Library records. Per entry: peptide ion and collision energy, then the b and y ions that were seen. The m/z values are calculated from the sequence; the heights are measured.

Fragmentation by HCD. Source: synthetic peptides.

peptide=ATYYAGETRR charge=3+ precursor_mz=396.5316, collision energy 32
#1 166.11, 1% y2^2
#2 173.09, 16% b2
#3 175.12, 30% y1
#4 216.64, 12% y3^2
#5 281.16, 1% y4^2
#6 309.67, 10% y5^2
#7 331.22, 1% y2
#8 345.19, 47% y6^2
#9 426.72, 100% y7^2
#10 432.27, 6% y3
#11 508.25, 81% y8^2
#12 558.78, 19% y9^2
#13 561.31, 1% y4
#14 618.33, 7% y5
#15 689.37, 11% y6
#16 852.43, 3% y7

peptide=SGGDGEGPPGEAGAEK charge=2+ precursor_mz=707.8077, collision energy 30
#1 145.06, 5% b2
#2 147.11, 6% y1
#3 202.08, 3% b3
#4 276.16, 4% y2
#5 317.11, 20% b4
#6 347.19, 3% y3
#7 374.13, 9% b5
#8 404.21, 11% y4
#9 428.21, 8% y9^2
#10 456.72, 3% y10^2
#11 475.25, 14% y5
#12 503.17, 20% b6
#13 549.76, 2% y12^2
#14 560.19, 15% b7
#15 604.29, 2% y6
#16 607.27, 2% y13^2
#17 635.78, 5% y14^2
#18 657.25, 4% b8
#19 661.32, 8% y7
#20 664.29, 4% y15^2
#21 754.30, 2% b9
#22 758.37, 22% y8
#23 855.42, 74% y9
#24 912.44, 100% y10
#25 940.36, 4% b11
#26 1041.48, 10% y11
#27 1098.51, 15% y12
#28 1139.46, 2% b14

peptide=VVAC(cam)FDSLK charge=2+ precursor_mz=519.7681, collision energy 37
#1 147.11, 22% y1
#2 199.14, 54% b2
#3 260.20, 13% y2
#4 270.18, 5% b3
#5 347.23, 42% y3
#6 385.18, 5% y6^2
#7 420.70, 1% y7^2
#8 462.26, 23% y4
#9 470.23, 1% y8^2
#10 609.32, 32% y5
#11 769.35, 38% y6
#12 840.39, 100% y7
#13 939.46, 20% y8

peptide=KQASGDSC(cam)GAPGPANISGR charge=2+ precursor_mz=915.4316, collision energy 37
#1 175.12, 7% y1
#2 232.14, 5% y2
#3 257.16, 7% b2
#4 319.17, 14% y3
#5 328.20, 7% b3
#6 415.23, 2% b4
#7 432.26, 5% y4
#8 434.74, 2% y9^2
#9 472.25, 2% b5
#10 546.30, 6% y5
#11 587.28, 8% b6
#12 714.39, 10% y7
#13 771.41, 8% y8
#14 868.46, 100% y9
#15 891.36, 2% b9
#16 939.50, 10% y10
#17 962.40, 12% b10
#18 996.52, 22% y11
#19 1156.55, 12% y12
#20 1243.58, 32% y13
#21 1358.61, 5% y14
#22 1415.63, 14% y15
#23 1502.67, 21% y16
#24 1573.70, 29% y17
#25 1701.76, 4% y18

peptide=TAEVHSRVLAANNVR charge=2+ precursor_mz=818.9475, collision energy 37
#1 173.09, 51% b2
#2 175.12, 74% y1
#3 274.19, 10% y2
#4 302.13, 55% b3
#5 497.28, 9% b9^2
#6 502.27, 7% y4
#7 532.80, 10% b10^2
#8 538.26, 12% b5
#9 550.32, 9% y10^2
#10 568.31, 10% b11^2
#11 573.31, 31% y5
#12 618.85, 20% y11^2
#13 625.34, 6% b12^2
#14 644.35, 25% y6
#15 668.38, 100% y12^2
#16 682.36, 26% b13^2
#17 757.43, 44% y7
#18 768.42, 7% y14^2
#19 781.40, 12% b7
#20 856.50, 41% y8
#21 993.55, 7% b9
#22 1064.58, 20% b10
#23 1099.63, 6% y10
#24 1249.66, 8% b12
#25 1363.71, 8% b13

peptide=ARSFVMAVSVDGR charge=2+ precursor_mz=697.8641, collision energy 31
#1 175.12, 18% y1
#2 228.15, 6% b2
#3 232.14, 100% y2
#4 315.18, 4% b3
#5 347.17, 5% y3
#6 533.27, 5% y5
#7 632.34, 4% y6
#8 703.37, 11% y7
#9 834.41, 19% y8
#10 862.46, 6% b8
#11 933.48, 7% y9
#12 1048.56, 6% b10
#13 1080.55, 6% y10
#14 1163.59, 77% b11
#15 1167.58, 18% y11

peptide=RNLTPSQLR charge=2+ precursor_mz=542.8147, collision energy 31
#1 175.12, 100% y1
#2 271.15, 9% b2
#3 288.20, 7% y2
#4 335.19, 2% b6^2
#5 384.24, 13% b3
#6 416.26, 3% y3
#7 485.28, 68% b4
#8 503.29, 3% y4
#9 600.35, 51% y5
#10 669.37, 25% b6
#11 701.39, 26% y6
#12 797.43, 65% b7
#13 814.48, 31% y7
#14 910.51, 48% b8
#15 928.52, 91% y8

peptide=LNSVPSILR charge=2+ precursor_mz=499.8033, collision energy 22
#1 175.12, 1% y1
#2 228.13, 22% b2
#3 288.20, 1% y2
#4 293.19, 5% y5^2
#5 315.17, 12% b3
#6 342.72, 1% y6^2
#7 386.24, 4% y7^2
#8 401.29, 1% y3
#9 414.23, 9% b4
#10 443.26, 2% y8^2
#11 488.32, 1% y4
#12 585.37, 100% y5
#13 684.44, 7% y6
#14 771.47, 32% y7
#15 885.52, 4% y8